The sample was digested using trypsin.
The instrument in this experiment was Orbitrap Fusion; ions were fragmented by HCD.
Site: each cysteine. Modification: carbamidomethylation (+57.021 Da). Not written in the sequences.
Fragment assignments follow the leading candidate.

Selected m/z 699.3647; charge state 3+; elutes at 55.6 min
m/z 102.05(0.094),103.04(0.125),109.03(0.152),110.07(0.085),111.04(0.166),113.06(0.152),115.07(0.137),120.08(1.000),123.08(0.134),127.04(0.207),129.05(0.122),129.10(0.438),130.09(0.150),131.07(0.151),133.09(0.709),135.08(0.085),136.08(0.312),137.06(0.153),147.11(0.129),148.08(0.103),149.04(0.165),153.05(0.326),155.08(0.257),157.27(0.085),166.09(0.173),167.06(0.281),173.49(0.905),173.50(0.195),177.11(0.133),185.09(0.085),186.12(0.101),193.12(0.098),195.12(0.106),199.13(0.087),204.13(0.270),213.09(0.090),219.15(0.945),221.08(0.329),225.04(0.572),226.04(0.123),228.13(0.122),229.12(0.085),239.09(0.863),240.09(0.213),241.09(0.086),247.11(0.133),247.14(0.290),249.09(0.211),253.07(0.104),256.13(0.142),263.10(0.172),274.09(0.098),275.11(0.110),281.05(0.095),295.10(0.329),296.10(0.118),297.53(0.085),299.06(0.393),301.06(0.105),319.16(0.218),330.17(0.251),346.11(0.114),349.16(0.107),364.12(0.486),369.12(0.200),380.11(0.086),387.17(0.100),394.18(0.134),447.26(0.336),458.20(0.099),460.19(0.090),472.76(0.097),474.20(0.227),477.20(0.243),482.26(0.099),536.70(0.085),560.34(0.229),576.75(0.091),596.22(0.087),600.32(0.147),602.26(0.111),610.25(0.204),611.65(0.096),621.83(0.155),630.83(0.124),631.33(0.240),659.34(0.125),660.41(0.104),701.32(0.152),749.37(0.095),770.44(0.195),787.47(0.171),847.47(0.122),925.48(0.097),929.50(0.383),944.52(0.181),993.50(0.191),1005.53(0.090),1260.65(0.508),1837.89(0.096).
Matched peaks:
- y(1), 147.11
- y(2), 204.13
- y(3), 319.16
- y(4), 447.26
- y(5), 560.34
- y(7), 787.47
- y(8), 1005.53
- y(11), 1260.65
- y(11)^2, 630.83
- y(16)^2, 925.48
- b(2), 247.14
- b(3), 394.18
- b(5), 610.25
- y(1)-H2O, 129.10
- y(1)-NH3, 130.09
- y(2)-H2O, 186.12
- y(7)-NH3, 770.44
- y(11)-H2O^2, 621.83
- b(6)-CH4SO, 659.34
- a(2), 219.15
- internal-PGT, 256.13
- internal-TDL, 330.17
- internal-M[Oxidation]TD-H2O, 346.11
- internal-M[Oxidation]TD, 364.12
- internal-PGTW[Dioxidation], 474.20
- internal-M[Oxidation]TDL, 477.20
- internal-PGTW[Dioxidation]Q, 602.26
- internal-PGTW[Dioxidation]QV, 701.32
- imm(F), 120.08
ID: FVM[Oxidation]TDLLPGTW[Dioxidation]QVLKDGK
Estimated probability: 90%
PTMs: oxidation on M3 and dioxidation on W11
Calculated mass: 2095.0660 Da
Mass error: +3.0 ppm
Share of listed intensity explained: 37%
Backbone bonds with an ion: 11 of 17
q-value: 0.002
Residues whose order the peaks leave open: F1-V2, T4-D5, P8-T10, Q12-V13